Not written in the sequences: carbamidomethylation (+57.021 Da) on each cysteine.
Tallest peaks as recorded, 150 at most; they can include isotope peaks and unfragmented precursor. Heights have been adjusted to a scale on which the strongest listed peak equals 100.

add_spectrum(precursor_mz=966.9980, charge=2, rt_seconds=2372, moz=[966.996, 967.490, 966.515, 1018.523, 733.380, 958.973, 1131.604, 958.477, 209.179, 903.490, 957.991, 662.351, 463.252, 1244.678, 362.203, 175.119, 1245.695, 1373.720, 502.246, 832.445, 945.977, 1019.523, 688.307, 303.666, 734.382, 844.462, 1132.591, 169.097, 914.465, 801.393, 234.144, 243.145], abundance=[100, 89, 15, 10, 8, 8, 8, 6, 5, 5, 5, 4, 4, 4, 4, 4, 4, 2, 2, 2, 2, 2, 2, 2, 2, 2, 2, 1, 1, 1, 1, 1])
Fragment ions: y2+ +SK = 234.144, y4+ +GA = 362.203, y5+ +T = 463.252, y7+ +AQ = 662.351, y8+ +A = 733.380, y9+ +V = 832.445, y10+ +A = 903.490, y11+ +D = 1018.523, y12+ +I = 1131.604, y13+ +L = 1244.678, y14+ +E = 1373.720, precursor-H2O++ = 957.991, precursor-NH3++ = 958.477, int. NK = 243.145, y8+ isotope = 734.382, precursor-NH3++ isotope = 958.973, y11+ isotope = 1019.523
First choice: (+42.01)-M(+15.99)NKQELIDAVAAQTGASK [fairly high]; alternatively M(+15.99)NK(+42.01)QELIDAVAAQTGASK [very low]
Too few site-determining ions to place the modification firmly.
PTMs: acetylation on the N-terminus and oxidation on M1
Precursor error: +9.9 ppm

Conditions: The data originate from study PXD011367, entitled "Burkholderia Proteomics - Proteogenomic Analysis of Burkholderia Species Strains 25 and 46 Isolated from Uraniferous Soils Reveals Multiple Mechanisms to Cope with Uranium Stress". Sample organism: Burkholderia sp. H5.7(2011). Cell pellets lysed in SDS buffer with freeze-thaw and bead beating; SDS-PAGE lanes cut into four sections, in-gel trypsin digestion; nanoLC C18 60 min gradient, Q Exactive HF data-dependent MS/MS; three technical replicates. Proteins were digested with trypsin.